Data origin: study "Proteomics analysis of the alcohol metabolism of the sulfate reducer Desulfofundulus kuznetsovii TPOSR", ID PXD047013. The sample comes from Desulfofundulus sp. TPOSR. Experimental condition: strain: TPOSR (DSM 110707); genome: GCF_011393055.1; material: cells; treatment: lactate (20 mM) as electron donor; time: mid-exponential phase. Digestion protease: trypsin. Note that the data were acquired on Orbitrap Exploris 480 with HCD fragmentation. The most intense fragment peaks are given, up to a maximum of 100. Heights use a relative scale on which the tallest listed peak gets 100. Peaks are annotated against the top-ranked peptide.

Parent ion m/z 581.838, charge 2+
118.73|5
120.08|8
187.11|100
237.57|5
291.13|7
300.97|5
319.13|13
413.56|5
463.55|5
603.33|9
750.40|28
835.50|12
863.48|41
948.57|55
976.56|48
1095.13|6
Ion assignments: {"187.11": "y(2) +PA", "603.33": "b(5)", "750.40": "b(6) +F", "863.48": "b(7) +L", "976.56": "b(8) +L", "948.57": "a(8)", "120.08": "imm. F"}
Top candidate: RFEGLFLLPA
Confidence: 90%
PTMs: none | Theoretical neutral mass: 1161.6546 Da | Matched intensity: 82% | Backbone bonds with an ion: 4 of 9 | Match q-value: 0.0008 | Protein match: Septum site-determining protein MinD (SAMN02745219_01489, A0A1M6FJB3) | Position in protein: 79-88 | Specificity: one end was not made by the enzyme